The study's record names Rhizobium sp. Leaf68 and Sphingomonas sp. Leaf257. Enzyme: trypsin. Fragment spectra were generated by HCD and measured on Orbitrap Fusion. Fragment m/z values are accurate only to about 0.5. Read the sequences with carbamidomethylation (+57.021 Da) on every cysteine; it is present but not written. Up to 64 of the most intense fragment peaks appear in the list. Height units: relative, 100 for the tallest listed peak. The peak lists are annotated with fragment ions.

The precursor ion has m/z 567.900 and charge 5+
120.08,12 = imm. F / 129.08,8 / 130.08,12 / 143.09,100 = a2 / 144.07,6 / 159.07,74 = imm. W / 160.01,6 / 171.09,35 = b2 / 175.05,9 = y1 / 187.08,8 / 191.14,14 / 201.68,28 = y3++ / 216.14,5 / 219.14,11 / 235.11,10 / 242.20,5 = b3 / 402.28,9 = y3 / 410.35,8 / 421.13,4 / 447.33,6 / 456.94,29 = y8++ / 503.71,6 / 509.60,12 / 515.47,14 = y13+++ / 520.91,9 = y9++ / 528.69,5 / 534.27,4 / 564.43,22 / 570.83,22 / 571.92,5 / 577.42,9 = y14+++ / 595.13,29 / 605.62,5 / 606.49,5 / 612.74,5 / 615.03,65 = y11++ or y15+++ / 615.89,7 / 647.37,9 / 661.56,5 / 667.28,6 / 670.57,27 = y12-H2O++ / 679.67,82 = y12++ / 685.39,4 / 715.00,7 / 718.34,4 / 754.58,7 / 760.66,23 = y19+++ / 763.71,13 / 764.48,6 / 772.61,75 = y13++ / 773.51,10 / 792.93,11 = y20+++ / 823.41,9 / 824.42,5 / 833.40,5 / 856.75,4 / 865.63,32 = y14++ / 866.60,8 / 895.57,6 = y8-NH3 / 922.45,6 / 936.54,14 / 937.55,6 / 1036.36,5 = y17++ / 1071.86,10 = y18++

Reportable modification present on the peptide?
Nope.

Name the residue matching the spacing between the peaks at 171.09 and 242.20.
For a gap of 71.11, the match is alanine (A), with residue mass 71.04.

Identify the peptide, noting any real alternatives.
GLAFAPHADLLWWETSKPNLADARR [high, 99%]

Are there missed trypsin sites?
1, located after R24.